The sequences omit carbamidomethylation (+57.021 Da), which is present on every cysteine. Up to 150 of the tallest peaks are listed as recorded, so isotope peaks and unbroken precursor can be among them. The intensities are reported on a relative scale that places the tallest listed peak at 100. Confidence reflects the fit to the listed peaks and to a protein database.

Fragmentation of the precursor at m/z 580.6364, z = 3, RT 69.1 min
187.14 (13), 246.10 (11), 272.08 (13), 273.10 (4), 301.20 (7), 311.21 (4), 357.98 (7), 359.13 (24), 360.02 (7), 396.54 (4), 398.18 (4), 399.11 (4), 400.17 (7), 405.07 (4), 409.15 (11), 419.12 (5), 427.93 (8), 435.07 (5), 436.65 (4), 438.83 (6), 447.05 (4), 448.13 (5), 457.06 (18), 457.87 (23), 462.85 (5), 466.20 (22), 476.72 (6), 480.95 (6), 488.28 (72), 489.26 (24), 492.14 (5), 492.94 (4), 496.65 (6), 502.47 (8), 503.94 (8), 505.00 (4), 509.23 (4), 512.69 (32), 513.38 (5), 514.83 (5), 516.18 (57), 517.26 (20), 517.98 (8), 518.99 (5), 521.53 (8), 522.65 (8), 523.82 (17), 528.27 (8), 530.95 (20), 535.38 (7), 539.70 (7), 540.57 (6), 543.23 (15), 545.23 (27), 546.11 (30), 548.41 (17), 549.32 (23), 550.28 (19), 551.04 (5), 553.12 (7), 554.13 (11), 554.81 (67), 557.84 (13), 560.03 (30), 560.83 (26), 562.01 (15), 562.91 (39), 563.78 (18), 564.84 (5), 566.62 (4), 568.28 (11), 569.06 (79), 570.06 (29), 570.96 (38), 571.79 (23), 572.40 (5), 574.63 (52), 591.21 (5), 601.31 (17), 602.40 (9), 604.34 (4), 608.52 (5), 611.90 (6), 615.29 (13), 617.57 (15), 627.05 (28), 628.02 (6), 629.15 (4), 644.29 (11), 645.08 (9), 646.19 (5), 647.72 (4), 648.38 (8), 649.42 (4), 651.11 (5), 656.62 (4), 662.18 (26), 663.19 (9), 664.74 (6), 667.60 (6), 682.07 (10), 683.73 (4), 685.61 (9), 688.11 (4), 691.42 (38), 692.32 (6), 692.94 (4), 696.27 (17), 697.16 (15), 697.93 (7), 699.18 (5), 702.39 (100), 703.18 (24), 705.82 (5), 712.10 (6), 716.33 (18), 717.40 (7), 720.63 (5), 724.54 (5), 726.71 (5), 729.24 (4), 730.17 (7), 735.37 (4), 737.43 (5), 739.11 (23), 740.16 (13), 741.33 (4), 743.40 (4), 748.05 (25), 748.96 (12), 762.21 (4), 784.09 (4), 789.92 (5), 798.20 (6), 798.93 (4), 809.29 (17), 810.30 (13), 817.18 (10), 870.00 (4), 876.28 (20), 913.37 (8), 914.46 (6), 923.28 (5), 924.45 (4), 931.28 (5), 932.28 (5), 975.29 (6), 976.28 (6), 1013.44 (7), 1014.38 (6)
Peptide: KAEVYAFNTDLELAR (confident)
Modifications: none | Molecular formula: C78H122N20O25 | Precursor error: -0.9 ppm | Backbone bonds with an ion: 9 of 14 | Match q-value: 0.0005
Fragment matches: 246.10 y_2, 359.13 y_3, 360.02 y_3 isotope, 409.15 y_7^2+, 466.20 y_8^2+, 488.28 y_4, 489.26 y_4 isotope, 512.69 b_9^2+, 574.63 parent-H2O^3+, 591.21 b_5, 601.31 y_5, 627.05 b_11^2+, 644.29 b_6-H2O, 662.18 b_6, 663.19 b_6 isotope, 691.42 b_12^2+, 716.33 y_6, 717.40 y_6 isotope, 748.05 b_13^2+, 809.29 b_7, 817.18 y_7

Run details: This sample is of Pieris rapae rapae origin. Sample conditions: health: wild-caught adult male. Digestion of the proteins employed trypsin. Mass spectrometer Orbitrap Fusion Lumos, fragmentation CID. Low-resolution MS/MS; allow 0.5 m/z on fragment masses.